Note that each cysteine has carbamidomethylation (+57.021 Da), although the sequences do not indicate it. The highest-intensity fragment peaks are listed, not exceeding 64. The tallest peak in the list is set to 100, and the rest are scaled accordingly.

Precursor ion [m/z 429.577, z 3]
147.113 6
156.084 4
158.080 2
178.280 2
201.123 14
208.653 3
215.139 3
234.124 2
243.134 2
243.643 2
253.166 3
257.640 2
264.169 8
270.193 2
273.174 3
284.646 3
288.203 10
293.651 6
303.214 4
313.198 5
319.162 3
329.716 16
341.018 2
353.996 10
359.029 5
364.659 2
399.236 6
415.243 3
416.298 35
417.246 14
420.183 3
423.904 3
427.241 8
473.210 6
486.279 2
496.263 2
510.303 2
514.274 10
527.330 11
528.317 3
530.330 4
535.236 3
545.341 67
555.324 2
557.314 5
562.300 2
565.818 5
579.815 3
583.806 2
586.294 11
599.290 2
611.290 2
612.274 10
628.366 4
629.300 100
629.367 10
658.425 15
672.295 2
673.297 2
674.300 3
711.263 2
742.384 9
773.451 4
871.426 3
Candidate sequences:
1) (+43.01)-LRNSDIELRK | probable, 90%
Theoretical neutral mass: 1285.7102 Da | Intensity explained: 70% | Residues the ladder does not order: none
Fragment annotation: 147.113 y1 | 303.214 y2 | 416.298 y3 | 208.653 y3^2+ | 545.341 y4 | 273.174 y4^2+ | 658.425 y5 | 329.716 y5^2+ | 773.451 y6 | 565.818 y9^2+ | 313.198 b2 | 427.241 b3 | 514.274 b4 | 257.640 b4^2+ | 629.300 b5 | 742.384 b6 | 871.426 b7 | 527.330 y4-H2O | 528.317 y4-NH3 | 264.169 y4-H2O^2+ | 496.263 b4-H2O | 611.290 b5-H2O | 612.274 b5-NH3 | 562.300 b9-NH3^2+ | 486.279 a4 | 423.904 prec-NH3^3+ | 215.139 int. IE-CO | 243.134 int. IE | 270.193 int. LR | 399.236 int. ELR | 473.210 int. RNSD

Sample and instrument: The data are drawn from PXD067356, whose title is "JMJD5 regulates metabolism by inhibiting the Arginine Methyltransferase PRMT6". Organisms in this study: Homo sapiens and Mus musculus. Sample conditions: genotype: JMJD5 wild type. Peptides were produced with trypsin as the protease. Fragment spectra were generated by HCD and measured on Orbitrap Fusion Lumos.